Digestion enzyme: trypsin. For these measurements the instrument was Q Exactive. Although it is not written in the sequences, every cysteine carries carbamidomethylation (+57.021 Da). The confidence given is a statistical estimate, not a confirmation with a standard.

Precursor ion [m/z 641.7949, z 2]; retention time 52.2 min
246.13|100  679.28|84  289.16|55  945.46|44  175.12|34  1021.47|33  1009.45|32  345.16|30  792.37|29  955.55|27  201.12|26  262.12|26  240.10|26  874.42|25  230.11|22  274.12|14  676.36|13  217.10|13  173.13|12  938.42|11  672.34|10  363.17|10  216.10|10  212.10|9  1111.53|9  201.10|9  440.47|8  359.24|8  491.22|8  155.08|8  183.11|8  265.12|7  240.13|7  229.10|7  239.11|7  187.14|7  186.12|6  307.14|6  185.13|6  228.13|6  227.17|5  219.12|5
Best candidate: FNTQIGMSDNR (almost certain, 99%)
Modifications: none
Bonds covered: 7 of 10
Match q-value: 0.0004
Measured neutral mass: 1281.575 Da
Peaks accounted for: 175.12 y1 +R | 289.16 y2 +N | 679.28 y6 | 1021.47 y9 +TQI | 262.12 b2 +FN | 363.17 b3 +T | 491.22 b4 +Q | 792.37 b7 +IGM | 345.16 b3-H2O